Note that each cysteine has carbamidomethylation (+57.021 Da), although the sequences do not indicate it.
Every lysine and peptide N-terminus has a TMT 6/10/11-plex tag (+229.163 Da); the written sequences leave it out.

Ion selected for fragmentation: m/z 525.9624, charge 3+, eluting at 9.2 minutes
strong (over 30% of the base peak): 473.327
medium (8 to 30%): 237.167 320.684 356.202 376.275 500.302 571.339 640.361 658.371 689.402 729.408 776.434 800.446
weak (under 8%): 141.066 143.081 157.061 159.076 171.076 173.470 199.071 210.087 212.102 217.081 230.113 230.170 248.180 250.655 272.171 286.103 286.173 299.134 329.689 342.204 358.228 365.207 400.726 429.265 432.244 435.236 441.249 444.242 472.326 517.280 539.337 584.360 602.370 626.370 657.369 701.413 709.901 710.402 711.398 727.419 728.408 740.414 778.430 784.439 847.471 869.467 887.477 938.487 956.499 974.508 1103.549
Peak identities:
376.275,y1+ +K
473.327,y2+ +P
237.167,y2++
602.370,y3+ +E
689.402,y4+ +S
776.434,y5+ +S
847.471,y6+ +A
358.228,b1+ +Q
429.265,b2+ +A
500.302,b3+ +A
571.339,b4+ +A
658.371,b5+ +S
729.408,b6+ +A
800.446,b7+ +A
887.477,b8+ +S
974.508,b9+ +S
1103.549,b10+ +E
584.360,y3-H2O+
640.361,b5-H2O+
711.398,b6-H2O+
869.467,b8-H2O+
956.499,b9-H2O+
701.413,a6+
141.066,int AS-H2O
143.081,int AA
159.076,int AS
199.071,int SE-H2O
212.102,int AAS-H2O
217.081,int SE
230.113,int AAS
230.170,intact tag
Top candidate: QAAASAASSEPK, 99%
Modified residues: only the fixed ones; Formula: C61[13C]8H116N16[15N]2O23; Calculated mass: 1574.8670 Da; Precursor mass error: -1.0 ppm; Backbone bonds with an ion: 11 of 11; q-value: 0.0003; From protein: NADH-cytochrome b5 reductase (CTHT_0060350, G0SF05); Observed mass: 1574.865 Da; Residues whose order the peaks leave open: none

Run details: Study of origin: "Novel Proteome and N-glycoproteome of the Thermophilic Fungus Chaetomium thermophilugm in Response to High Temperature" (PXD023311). The sample analysed here came from Thermochaetoides thermophila. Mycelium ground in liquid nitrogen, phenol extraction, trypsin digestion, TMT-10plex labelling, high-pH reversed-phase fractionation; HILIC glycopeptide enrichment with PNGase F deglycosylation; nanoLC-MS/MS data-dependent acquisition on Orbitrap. The peptides result from digestion with trypsin. These are HCD spectra acquired on Q Exactive Plus.